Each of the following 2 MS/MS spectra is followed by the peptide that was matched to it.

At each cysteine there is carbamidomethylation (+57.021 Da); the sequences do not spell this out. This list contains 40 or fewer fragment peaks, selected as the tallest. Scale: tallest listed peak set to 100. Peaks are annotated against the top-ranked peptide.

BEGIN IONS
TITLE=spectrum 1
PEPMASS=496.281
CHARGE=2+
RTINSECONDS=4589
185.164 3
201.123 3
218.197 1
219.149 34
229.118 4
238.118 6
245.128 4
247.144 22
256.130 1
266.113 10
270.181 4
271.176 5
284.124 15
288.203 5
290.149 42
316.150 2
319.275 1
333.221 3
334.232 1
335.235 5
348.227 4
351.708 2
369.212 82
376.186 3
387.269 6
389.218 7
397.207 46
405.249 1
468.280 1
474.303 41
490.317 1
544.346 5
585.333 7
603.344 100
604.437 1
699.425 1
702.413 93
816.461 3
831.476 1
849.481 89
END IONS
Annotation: 288.203 (y(2) +LR) | 387.269 (y(3) +V) | 474.303 (y(4) +S) | 603.344 (y(5) +E) | 702.413 (y(6) +V) | 351.708 (y(6)^2) | 849.481 (y(7) +F) | 290.149 (b(2) +(carb)-VF) | 389.218 (b(3) +V) | 271.176 (y(2)-NH3) | 585.333 (y(5)-H2O) | 831.476 (y(7)-H2O) | 201.123 (internal VE-CO) | 219.149 (internal FV-CO) | 229.118 (internal VE) | 247.144 (internal FV) | 316.150 (internal VES) | 376.186 (internal FVE)
Peptide: (carb)-VFVESVLR
Reliability: near certain, 99%
Other contenders: none found
PTMs: carbamylation on the N-terminus
Calculated monoisotopic mass: 990.5498 Da

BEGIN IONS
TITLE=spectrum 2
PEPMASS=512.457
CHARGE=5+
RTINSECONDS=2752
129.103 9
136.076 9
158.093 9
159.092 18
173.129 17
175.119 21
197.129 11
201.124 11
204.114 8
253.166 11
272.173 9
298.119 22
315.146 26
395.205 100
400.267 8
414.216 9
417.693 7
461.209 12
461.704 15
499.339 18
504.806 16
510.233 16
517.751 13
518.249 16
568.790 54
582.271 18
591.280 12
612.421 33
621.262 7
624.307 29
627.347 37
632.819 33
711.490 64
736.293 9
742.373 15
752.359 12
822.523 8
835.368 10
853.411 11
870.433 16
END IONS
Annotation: 175.119 (y(1) +R) | 395.205 (y(3) +YG) | 510.233 (y(4) +D) | 752.359 (y(6) +LE) | 568.790 (y(9)^2 +DLR) | 632.819 (y(10)^2 +Q) | 591.280 (b(10)^2) | 158.093 (y(1)-NH3) | 624.307 (y(10)-NH3^2) | 621.262 (b(5)-NH3) | 736.293 (b(6)-NH3) | 835.368 (b(7)-NH3) | 417.693 (b(7)-H2O^2) | 461.209 (b(8)-H2O^2) | 461.704 (b(8)-NH3^2) | 517.751 (b(9)-H2O^2) | 582.271 (b(10)-H2O^2) | 173.129 (internal SL-CO) | 201.124 (internal SL) | 136.076 (immonium Y) | 518.249 (b(9)-H2O^2 isotope)
Peptide: QDKEHDVSLEIQDLRLEDYGR
Reliability: very likely, 90%
Other contenders: none found
PTMs: none
Calculated monoisotopic mass: 2557.2409 Da
Protein: Hyaluronan and proteoglycan link protein 3 (HAPLN3, Q96S86)
Species: Homo sapiens

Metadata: The sample is from Homo sapiens. The digesting enzyme was trypsin. The spectra were recorded with HCD fragmentation.